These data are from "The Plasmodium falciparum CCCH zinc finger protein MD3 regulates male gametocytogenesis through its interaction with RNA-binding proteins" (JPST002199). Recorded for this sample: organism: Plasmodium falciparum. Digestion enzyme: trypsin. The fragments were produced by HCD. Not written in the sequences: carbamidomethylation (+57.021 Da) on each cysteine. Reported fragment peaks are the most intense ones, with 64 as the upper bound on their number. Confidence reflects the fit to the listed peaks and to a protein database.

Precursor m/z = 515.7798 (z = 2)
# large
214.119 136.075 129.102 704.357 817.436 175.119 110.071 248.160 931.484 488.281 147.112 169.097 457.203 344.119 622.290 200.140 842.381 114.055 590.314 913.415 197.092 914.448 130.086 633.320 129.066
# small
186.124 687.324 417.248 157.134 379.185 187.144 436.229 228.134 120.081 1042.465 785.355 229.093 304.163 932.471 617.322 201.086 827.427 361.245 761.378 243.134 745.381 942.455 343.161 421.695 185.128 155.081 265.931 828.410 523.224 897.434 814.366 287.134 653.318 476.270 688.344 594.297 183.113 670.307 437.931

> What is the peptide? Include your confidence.
VNINNDITK (0.99)

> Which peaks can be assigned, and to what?
129.10 (y1-H2O), 130.09 (y1-NH3), 147.11 (y1), 186.12 (a2), 197.09 (b2-NH3), 214.12 (b2), 248.16 (y2), 343.16 (int. NDI), 344.12 (int. NND), 361.25 (y3), 457.20 (int. INND), 476.27 (y4), 590.31 (y5), 687.32 (y6-NH3), 704.36 (y6), 817.44 (y7), 914.45 (y8-NH3), 931.48 (y8)

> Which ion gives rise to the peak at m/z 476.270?
The signal at m/z 476.270 is annotated y4: the last 4 residues (DITK), charge 1+.

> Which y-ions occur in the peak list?
y1, y2, y3, y4, y5, y6, y7 and y8.

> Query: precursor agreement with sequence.
Theoretical m/z 515.7800; mass error -0.4 ppm.

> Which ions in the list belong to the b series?
b2.